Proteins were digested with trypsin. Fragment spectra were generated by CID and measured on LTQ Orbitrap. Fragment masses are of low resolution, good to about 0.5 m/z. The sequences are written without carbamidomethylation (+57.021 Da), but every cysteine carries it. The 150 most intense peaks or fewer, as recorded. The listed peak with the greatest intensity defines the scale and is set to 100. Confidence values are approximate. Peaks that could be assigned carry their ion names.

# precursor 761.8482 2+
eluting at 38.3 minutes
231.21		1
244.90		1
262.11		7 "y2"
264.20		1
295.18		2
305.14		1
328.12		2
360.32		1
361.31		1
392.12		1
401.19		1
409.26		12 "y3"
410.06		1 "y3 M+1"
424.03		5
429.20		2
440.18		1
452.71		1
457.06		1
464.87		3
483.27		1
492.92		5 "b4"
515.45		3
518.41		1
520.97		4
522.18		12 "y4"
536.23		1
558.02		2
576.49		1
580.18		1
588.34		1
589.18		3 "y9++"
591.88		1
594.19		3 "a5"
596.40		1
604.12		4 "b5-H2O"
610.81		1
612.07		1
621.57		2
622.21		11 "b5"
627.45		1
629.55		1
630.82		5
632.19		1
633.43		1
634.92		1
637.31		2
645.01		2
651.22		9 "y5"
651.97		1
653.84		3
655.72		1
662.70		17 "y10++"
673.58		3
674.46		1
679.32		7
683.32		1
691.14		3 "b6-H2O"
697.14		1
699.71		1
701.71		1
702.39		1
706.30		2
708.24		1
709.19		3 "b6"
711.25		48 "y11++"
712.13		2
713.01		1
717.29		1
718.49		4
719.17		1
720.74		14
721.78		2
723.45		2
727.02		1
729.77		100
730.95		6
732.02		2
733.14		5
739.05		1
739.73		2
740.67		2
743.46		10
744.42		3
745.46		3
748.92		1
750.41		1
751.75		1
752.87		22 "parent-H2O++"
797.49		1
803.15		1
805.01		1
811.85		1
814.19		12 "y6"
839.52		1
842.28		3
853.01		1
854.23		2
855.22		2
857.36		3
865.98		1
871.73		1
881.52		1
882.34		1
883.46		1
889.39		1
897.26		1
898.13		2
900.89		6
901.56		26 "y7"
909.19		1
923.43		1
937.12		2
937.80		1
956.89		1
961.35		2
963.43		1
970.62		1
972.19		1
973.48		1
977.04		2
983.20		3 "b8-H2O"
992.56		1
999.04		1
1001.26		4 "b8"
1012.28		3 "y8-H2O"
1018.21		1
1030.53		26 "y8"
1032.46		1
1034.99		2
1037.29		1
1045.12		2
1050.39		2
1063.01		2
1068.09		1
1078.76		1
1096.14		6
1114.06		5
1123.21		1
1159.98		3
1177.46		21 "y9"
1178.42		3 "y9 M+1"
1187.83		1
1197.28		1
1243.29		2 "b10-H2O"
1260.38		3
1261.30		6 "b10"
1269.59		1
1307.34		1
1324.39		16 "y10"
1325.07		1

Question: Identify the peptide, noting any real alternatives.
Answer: TPM[+15.9949]FESYELFSR - confident, 99%

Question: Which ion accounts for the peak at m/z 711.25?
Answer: The peak at m/z 711.25 comes from y11++, that is, the last 11 residues (PMFESYELFSR), charge 2+.

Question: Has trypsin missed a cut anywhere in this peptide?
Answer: No site was missed.